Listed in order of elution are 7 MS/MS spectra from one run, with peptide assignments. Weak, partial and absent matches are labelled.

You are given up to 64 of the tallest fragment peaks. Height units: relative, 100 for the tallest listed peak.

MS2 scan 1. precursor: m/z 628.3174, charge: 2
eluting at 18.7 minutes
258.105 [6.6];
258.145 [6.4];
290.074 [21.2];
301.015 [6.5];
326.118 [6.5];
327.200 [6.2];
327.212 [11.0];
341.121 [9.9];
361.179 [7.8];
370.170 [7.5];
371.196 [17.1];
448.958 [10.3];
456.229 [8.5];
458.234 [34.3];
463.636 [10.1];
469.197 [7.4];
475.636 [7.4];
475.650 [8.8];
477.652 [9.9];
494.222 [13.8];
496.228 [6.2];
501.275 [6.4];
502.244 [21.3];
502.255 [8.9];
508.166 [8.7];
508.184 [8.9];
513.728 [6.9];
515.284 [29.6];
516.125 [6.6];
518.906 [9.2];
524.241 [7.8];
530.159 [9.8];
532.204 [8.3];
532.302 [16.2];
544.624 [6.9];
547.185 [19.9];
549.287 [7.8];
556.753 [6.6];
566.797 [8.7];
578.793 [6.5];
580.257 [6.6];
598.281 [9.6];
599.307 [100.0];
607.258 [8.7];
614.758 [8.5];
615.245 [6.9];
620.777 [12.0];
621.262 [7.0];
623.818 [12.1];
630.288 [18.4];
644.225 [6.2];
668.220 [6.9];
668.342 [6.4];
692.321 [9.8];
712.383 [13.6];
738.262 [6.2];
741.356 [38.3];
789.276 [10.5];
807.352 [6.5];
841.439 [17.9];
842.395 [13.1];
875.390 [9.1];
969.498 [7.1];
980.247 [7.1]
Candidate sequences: {"DKGITPADPADR": "probable, 90%"}
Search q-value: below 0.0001; Taxon: Caulobacter vibrioides
Marked peaks: y3 at 361.179, y4 at 458.234, b5 at 515.284, y7 at 741.356, y8 at 842.395

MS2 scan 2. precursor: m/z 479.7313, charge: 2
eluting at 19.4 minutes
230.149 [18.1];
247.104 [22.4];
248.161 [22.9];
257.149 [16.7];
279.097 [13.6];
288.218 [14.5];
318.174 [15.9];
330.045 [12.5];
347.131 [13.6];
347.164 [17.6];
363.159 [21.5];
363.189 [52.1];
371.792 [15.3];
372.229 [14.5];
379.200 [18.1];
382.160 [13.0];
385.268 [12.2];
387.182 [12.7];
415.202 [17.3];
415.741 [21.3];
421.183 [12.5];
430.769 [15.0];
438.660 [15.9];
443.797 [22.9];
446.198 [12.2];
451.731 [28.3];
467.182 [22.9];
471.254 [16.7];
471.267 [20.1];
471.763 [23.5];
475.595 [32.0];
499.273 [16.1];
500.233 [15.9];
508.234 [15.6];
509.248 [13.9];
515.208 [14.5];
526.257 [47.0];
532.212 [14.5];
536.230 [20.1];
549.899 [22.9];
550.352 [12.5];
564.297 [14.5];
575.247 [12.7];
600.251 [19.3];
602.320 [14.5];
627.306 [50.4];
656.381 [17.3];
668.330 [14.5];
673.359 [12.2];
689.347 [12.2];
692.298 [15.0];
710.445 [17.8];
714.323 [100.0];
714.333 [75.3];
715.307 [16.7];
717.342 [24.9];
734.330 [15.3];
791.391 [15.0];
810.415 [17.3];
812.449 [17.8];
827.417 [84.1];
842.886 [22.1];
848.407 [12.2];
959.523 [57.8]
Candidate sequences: {"MISTYDTK": "secure, 99%"}
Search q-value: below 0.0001; Taxon: Caulobacter vibrioides
Marked peaks: y2-H2O at 230.149, y2 at 248.161, y3 at 363.189, b4-H2O at 415.202, STYD internal at 467.182, y4-H2O at 508.234, y4 at 526.257, y5 at 627.306, y6 at 714.333, y7 at 827.417

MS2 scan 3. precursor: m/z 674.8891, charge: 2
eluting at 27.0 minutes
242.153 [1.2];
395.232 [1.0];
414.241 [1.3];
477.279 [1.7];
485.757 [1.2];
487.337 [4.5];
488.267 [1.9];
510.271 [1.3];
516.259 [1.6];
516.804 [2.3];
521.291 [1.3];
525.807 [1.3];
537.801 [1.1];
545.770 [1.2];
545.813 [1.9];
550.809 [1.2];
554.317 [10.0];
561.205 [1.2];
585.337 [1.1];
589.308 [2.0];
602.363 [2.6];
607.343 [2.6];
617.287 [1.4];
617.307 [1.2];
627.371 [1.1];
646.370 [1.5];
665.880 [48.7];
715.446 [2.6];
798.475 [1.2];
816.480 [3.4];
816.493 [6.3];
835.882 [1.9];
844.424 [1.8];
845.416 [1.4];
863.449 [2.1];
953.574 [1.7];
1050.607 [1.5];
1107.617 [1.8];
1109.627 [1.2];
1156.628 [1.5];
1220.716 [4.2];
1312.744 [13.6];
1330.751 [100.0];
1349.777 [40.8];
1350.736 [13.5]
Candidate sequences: {"QLGPHTLDALKR": "secure, 99%"}
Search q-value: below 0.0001; Taxon: Caulobacter vibrioides
Marked peaks: b2 at 242.153, y8²⁺ at 477.279, y4 at 487.337, b5-NH3 at 516.259, y9-H2O²⁺ at 516.804, y9²⁺ at 525.807, y10²⁺ at 554.317, y5-NH3 at 585.337, y5 at 602.363, b6-NH3 at 617.307, parent-H2O²⁺ at 665.880, y6 at 715.446, y7-H2O at 798.475, y7 at 816.493, b8-H2O at 844.424, b8-NH3 at 845.416, y9 at 1050.607, y10 at 1107.617, y11 at 1220.716

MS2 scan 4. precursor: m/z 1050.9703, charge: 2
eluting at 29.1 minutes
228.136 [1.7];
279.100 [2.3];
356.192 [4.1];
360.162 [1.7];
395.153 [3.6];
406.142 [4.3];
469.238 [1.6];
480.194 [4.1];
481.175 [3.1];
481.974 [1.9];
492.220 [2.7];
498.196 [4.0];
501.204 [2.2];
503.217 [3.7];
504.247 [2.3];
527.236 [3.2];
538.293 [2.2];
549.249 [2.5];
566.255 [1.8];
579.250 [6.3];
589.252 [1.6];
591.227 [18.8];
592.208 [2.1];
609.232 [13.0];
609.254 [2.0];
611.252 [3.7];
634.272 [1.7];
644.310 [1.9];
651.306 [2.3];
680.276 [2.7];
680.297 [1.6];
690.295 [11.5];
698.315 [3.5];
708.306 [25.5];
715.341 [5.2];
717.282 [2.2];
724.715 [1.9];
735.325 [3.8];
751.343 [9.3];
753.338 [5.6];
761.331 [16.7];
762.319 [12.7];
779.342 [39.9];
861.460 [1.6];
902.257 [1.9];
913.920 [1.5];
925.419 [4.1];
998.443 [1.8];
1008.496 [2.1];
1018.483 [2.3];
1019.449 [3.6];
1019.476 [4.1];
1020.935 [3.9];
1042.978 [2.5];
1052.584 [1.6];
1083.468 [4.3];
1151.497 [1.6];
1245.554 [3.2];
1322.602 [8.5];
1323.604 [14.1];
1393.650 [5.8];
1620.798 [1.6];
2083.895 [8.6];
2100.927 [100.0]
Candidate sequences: {"EFM(ox)GQVAPAASASSTASDMAR": "probable, 90%"}
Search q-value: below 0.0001; Taxon: Caulobacter vibrioides
Marked peaks: QV internal at 228.136, GQVA internal at 356.192, b3-H2O at 406.142, FM(ox)GQ internal at 480.194, b4 at 481.175, y4 at 492.220, y5 at 579.250, b5-H2O at 591.227, b5-NH3 at 592.208, b5 at 609.232, b6-CH4SO at 644.310, b6-H2O at 690.295, b6 at 708.306, b7-CH4SO at 715.341, y7 at 751.343, b7-H2O at 761.331, b7-NH3 at 762.319, b7 at 779.342, y9 at 925.419, b10 at 1018.483, y11 at 1083.468, b13-H2O at 1245.554, y14 at 1322.602, y15 at 1393.650, parent at 2100.927

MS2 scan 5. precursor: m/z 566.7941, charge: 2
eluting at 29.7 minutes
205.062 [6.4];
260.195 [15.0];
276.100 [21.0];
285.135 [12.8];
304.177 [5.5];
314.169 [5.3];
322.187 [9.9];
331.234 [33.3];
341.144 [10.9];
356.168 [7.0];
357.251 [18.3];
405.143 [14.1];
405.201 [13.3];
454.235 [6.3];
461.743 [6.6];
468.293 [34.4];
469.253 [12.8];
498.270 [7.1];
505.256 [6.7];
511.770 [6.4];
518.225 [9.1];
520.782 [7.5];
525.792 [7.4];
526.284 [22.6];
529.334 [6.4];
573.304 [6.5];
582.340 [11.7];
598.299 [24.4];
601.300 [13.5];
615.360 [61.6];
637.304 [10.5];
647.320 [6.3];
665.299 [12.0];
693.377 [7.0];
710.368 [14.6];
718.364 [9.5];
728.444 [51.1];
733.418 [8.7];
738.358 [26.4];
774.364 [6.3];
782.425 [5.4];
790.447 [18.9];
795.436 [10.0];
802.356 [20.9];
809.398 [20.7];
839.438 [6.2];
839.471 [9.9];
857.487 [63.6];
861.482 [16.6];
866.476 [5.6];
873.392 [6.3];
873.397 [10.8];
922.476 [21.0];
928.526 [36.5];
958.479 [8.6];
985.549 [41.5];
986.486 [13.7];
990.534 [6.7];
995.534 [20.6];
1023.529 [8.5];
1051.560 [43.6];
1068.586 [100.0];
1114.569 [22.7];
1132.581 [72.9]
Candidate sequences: {"M(ox)GAEIFHALK": "secure, 99%"}
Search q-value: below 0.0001; Taxon: Caulobacter vibrioides
Marked peaks: b2 at 205.062, y2 at 260.195, b3 at 276.100, AEI internal at 314.169, HAL internal at 322.187, y3 at 331.234, b4-CH4SO at 341.144, FHA internal at 356.168, b4 at 405.143, y4 at 468.293, IFHA internal at 469.253, b5 at 518.225, b6-CH4SO at 601.300, y5 at 615.360, a6 at 637.304, b6 at 665.299, y6 at 728.444, b7-CH4SO at 738.358, a7 at 774.364, b7 at 802.356, b8-CH4SO at 809.398, y7-H2O at 839.471, y7 at 857.487, b8 at 873.392, b9-CH4SO at 922.476, y8 at 928.526, a9 at 958.479, y9 at 985.549, b9 at 986.486, parent at 1132.581
Likely also present: AAEAGGFTAPLK (2+), giving y3 at 357.251, y5 at 529.334, y7 at 733.418, y8 at 790.447, y9 at 861.482

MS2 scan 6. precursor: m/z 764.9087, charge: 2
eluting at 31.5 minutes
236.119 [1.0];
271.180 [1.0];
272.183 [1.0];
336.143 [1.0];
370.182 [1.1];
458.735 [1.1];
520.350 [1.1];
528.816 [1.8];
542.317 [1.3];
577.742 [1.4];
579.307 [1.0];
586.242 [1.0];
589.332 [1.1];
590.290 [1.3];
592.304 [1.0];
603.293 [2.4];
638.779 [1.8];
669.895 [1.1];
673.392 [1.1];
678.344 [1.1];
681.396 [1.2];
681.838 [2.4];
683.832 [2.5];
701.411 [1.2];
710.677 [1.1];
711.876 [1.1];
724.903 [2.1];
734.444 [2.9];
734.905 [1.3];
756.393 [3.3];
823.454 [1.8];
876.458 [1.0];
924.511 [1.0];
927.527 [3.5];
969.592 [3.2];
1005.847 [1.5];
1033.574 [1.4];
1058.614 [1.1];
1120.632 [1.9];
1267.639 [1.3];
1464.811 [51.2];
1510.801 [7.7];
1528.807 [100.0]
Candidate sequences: {"EVAM(ox)RPGVGAAWLR": "uncertain, 60%", "another sequence or form": "uncertain, 40%"}
Marked peaks: y2-NH3 at 271.180, b7-H2O²⁺ at 370.182, b5 at 603.293, parent-NH3²⁺ at 756.393, parent at 1528.807

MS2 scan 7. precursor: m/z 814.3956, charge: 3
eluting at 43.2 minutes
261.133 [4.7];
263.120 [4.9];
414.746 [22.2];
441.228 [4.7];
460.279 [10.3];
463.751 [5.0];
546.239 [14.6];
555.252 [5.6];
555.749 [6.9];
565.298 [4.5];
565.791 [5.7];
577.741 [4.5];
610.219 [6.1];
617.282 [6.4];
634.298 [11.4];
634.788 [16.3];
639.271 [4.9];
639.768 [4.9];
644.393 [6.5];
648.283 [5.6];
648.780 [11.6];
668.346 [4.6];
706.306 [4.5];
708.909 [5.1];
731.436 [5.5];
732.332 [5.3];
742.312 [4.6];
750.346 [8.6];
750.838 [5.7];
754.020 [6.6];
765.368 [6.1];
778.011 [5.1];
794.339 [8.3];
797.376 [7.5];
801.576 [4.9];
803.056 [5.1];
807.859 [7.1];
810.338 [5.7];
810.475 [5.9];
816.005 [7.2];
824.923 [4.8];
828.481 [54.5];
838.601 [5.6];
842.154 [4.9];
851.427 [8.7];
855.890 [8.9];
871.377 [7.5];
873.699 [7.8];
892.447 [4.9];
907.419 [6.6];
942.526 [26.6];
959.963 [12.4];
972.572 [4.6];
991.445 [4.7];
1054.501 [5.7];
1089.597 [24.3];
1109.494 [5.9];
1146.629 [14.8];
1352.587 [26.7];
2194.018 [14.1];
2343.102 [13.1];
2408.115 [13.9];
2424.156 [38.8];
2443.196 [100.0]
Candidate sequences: {"IGGHNDEALSDWGFNPSAIEALK": "probable, 90%"}
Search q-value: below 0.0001; Taxon: Caulobacter vibrioides
Marked peaks: y8²⁺ at 414.746, y4 at 460.279, b11-H2O²⁺ at 546.239, b11²⁺ at 555.252, b11²⁺ isotope at 555.749, y11-NH3²⁺ at 565.298, b12-H2O²⁺ at 639.271, b12-NH3²⁺ at 639.768, y6 at 644.393, b12²⁺ at 648.283, y7 at 731.436, b14²⁺ at 750.346, b8 at 794.339, y8-H2O at 810.475, y8 at 828.481, y16-NH3²⁺ at 851.427, b16²⁺ at 855.890, b9 at 907.419, y9 at 942.526, b19²⁺ at 991.445, y10 at 1089.597, b11 at 1109.494, y11 at 1146.629, b13 at 1352.587

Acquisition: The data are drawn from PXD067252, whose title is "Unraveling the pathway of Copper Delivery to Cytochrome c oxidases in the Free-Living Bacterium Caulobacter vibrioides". Derived from Caulobacter vibrioides NA1000. Washed cell pellets lysed by pressure disruption with 0.01% SDS; FASP with DTT/iodoacetamide and overnight trypsin digestion; nanoElute C18 25 cm nano-LC coupled to timsTOF Pro, DDA-PASEF, Mascot search. Conditions of this sample: strain: NA1000; material: whole cells. The proteins underwent trypsin digestion. Instrument | timsTOF Pro.